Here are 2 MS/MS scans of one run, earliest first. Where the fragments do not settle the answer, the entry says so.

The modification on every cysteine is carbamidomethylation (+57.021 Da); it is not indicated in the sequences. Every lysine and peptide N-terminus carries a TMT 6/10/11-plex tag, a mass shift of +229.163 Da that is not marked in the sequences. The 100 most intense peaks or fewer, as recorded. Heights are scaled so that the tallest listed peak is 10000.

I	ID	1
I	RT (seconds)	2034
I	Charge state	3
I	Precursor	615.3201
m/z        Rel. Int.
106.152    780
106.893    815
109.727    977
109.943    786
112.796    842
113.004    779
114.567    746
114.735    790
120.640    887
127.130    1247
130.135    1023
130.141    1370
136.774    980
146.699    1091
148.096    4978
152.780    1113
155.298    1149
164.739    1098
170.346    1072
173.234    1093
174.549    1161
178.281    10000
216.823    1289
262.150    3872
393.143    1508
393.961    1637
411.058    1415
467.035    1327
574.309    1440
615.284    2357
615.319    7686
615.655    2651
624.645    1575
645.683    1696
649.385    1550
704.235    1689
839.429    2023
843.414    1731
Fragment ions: none
Rank 1: unassigned

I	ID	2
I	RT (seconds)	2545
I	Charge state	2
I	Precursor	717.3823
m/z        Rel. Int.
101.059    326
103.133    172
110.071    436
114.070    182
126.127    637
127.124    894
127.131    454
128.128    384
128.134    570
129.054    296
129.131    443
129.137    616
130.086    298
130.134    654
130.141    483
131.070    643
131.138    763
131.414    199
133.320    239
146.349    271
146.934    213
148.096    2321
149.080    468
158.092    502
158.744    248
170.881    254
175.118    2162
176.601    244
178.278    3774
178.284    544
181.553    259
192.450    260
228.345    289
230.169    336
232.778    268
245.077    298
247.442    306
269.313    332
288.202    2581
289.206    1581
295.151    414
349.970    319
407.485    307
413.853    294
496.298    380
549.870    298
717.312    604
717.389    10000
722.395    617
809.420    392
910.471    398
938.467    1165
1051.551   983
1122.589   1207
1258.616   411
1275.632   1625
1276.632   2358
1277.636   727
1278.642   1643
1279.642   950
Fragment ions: none
Rank 1: none found

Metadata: Organisms in this study: Canis lupus familiaris and Angiostrongylus vasorum. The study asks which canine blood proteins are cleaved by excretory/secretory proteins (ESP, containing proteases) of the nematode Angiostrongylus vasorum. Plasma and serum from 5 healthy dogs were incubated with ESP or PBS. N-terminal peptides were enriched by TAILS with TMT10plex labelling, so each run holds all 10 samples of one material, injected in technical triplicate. Digestion: trypsin. Mass spectrometer: Orbitrap Fusion Lumos. Fragmentation method: HCD.